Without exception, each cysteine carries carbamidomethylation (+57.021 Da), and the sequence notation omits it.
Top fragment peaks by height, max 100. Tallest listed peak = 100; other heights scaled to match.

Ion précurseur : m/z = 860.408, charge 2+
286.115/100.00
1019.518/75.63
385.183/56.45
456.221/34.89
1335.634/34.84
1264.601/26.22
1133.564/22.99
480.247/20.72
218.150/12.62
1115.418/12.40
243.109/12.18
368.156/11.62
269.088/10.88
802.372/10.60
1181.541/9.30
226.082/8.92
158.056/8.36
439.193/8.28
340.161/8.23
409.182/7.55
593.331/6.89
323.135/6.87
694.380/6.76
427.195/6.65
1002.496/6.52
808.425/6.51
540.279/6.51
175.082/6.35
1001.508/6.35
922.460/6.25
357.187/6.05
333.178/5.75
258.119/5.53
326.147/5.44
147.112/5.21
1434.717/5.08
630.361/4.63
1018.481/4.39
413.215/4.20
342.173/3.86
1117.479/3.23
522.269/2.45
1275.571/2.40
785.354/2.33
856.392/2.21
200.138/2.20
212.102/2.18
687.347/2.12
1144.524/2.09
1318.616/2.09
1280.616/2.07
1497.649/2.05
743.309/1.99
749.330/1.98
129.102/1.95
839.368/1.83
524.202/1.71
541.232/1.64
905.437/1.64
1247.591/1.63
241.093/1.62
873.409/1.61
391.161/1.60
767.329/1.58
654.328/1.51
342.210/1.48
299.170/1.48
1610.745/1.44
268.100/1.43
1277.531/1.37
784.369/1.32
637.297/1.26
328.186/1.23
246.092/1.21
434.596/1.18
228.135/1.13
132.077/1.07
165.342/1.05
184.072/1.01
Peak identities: {"147.112": "y1", "218.150": "y2", "333.178": "y3", "480.247": "y4", "593.331": "y5", "694.380": "y6", "808.425": "y7", "922.460": "y8", "1019.518": "y9", "1133.564": "y10", "1264.601": "y11", "1335.634": "y12", "1434.717": "y13", "158.056": "b1", "286.115": "b2", "385.183": "b3", "456.221": "b4", "129.102": "y1-H2O", "200.138": "y2-H2O", "905.437": "y8-NH3", "1001.508": "y9-H2O", "1002.496": "y9-NH3", "1318.616": "y12-NH3", "268.100": "b2-H2O", "269.088": "b2-NH3", "368.156": "b3-NH3", "439.193": "b4-NH3", "258.119": "a2", "357.187": "a3", "212.102": "internal NP", "228.135": "internal QV", "246.092": "internal MN", "299.170": "internal QVA", "326.147": "internal NPN", "427.195": "internal PNNT", "540.279": "internal PNNTI", "687.347": "internal PNNTIF"}
Assignment: [Carbamyl]-NQVAMNPNNTIFDAK
Reliability: highly likely
Mods: carbamylation on the N-terminus; Molecular formula: C72H114N22O25S; Calculated mass: 1718.8046 Da; Cleavages seen: 14 of 14; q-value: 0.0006; Measured neutral mass: 1718.801 Da

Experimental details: The study's record names Spodoptera frugiperda and Trichoplusia ni. Sample details: strain: High Five; material: cells; extract: tryptic peptides, high pH reversed-phase prefractionated; method: MaxQuant Andromeda peak list, HCD FTMS. The sample was digested using trypsin. These are deconvoluted peaks, so an ion of higher charge, the precursor included, can appear at its 1+ m/z.